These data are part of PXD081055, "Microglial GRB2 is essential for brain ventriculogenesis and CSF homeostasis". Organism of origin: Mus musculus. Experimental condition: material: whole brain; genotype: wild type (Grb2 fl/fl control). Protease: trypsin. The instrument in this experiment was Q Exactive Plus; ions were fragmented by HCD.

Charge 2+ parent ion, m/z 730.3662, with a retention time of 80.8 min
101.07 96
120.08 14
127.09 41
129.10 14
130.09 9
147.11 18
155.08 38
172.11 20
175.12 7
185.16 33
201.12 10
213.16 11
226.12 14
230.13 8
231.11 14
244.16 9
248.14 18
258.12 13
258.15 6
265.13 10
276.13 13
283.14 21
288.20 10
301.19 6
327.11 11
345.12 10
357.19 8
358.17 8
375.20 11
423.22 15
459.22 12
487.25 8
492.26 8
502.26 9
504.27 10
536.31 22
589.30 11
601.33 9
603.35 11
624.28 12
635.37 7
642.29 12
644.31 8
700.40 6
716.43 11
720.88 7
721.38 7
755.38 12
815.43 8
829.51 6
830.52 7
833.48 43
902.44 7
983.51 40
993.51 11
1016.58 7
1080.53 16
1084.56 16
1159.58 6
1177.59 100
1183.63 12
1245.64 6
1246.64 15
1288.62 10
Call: GPQPSC[Carbamidomethyl]PTVLFEK 0.99
Elemental formula: C65H102N16O20S; Mass error: +0.1 ppm; Matched intensity: 54%; Bonds covered: 9 of 12; From protein: Microtubule-associated protein 1S (Map1s, Q8C052); Protein positions: 368-380
Fragment annotation:
m/z 101.07: immonium Q
m/z 120.08: immonium F
m/z 127.09: a2
m/z 129.10: y1-H2O
m/z 130.09: y1-NH3
m/z 147.11: y1
m/z 155.08: b2
m/z 258.15: y2-H2O
m/z 265.13: b3-H2O
m/z 283.14: b3
m/z 327.11: internal-PSC[Carbamidomethyl]-H2O
m/z 345.12: internal-PSC[Carbamidomethyl]
m/z 423.22: y3
m/z 536.31: y4
m/z 589.30: y10(2+)
m/z 635.37: y5
m/z 642.29: internal-PSC[Carbamidomethyl]PTV
m/z 833.48: y7
m/z 993.51: y8
m/z 1080.53: y9
m/z 1159.58: y10-H2O
m/z 1177.59: y10
m/z 1288.62: y11-NH3
Further peaks fit a co-eluting peptide: QFVTPADVVSGNPK [z=2] - y2 244.16, b3 375.20, y5 502.26, y6 601.33, y8 815.43, y10 983.51, y11 1084.56, y12 1183.63